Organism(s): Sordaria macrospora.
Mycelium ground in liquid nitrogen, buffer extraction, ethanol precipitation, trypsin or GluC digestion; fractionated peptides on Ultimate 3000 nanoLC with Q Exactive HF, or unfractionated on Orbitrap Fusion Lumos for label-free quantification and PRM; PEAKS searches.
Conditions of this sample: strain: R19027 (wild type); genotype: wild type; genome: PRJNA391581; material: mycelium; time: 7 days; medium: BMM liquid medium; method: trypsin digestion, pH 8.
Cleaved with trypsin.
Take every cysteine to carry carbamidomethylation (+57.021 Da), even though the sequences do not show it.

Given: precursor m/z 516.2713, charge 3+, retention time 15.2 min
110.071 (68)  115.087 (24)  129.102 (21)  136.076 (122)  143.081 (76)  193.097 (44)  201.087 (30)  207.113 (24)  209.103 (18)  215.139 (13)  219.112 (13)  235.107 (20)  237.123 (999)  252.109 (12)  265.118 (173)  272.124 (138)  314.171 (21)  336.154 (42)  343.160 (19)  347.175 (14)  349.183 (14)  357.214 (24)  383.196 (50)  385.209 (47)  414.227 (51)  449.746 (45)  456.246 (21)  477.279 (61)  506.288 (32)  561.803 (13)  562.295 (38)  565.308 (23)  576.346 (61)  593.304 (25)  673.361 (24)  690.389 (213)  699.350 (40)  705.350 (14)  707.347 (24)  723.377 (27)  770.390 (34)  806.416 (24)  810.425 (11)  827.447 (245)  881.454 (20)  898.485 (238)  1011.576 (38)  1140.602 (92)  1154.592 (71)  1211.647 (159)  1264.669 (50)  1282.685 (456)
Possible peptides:
1) TYAAEIAHNVSSRK (high)
PTMs: none
Theoretical neutral mass: 1545.7900 Da
Precursor error: +1.4 ppm
Matched intensity: 89%
Taxon: Sordaria macrospora
Measured neutral mass: 1545.792 Da
Stretches of unproven order: S11-K14
Labelled peaks: 110.071 is H immonium | 115.087 is int AA-CO | 129.102 is y1-H2O | 136.076 is Y immonium | 143.081 is int AA | 201.087 is int AE | 207.113 is int YA-CO | 209.103 is int AH | 235.107 is int YA | 237.123 is a2 | 252.109 is int HN | 265.118 is b2 | 272.124 is int AAE | 314.171 is int AEI | 336.154 is b3 | 385.209 is int AAEI | 414.227 is y7++ | 449.746 is y8++ | 477.279 is y4 | 506.288 is y9++ | 561.803 is y10-H2O++ | 562.295 is y10-NH3++ | 576.346 is y5 | 673.361 is y6-NH3 | 690.389 is y6 | 723.377 is y13++ | 810.425 is y7-NH3 | 827.447 is y7 | 881.454 is y8-NH3 | 898.485 is y8 | 1011.576 is y9 | 1140.602 is y10 | 1211.647 is y11 | 1264.669 is y12-H2O | 1282.685 is y12